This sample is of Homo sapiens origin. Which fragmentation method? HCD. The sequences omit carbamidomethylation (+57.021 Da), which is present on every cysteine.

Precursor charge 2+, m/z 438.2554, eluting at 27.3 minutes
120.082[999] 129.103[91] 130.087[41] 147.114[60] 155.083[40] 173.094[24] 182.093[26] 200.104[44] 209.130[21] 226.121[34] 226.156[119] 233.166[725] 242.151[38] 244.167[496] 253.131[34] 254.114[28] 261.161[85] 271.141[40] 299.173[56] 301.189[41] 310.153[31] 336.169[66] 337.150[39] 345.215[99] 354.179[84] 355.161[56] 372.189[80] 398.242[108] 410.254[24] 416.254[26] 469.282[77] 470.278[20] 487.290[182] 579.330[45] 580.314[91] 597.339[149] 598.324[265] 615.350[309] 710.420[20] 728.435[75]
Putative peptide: FLQAATPK (99%)
Modifications: none
Formula: C41H66N10O11
Calculated mass: 874.4913 Da
Precursor error: +5.7 ppm
Backbone bonds with an ion: 7 of 7
Protein match: Pleckstrin (PLEK, P08567)
Residues: 326-333
Neutral mass: 874.496 Da
Annotated peaks: immonium F at 120.082, a2+ at 233.166, y2+ at 244.167, y6+ at 615.350, y6-NH3+ at 598.324, y5+ at 487.290, y6-H2O+ at 597.339, y2-H2O+ at 226.156, y4-H2O+ at 398.242, y3+ at 345.215, y1-H2O+ at 129.103, b2+ at 261.161, internal-QAAT at 372.189, y5-H2O+ at 469.282, y7+ at 728.435, y1+ at 147.114, y6-H2O++ at 299.173, internal-QA at 200.104, y1-NH3+ at 130.087, internal-QAA at 271.141, internal-AT-H2O at 155.083, internal-LQ at 242.151, y4+ at 416.254, internal-AT at 173.094, y7-H2O+ at 710.420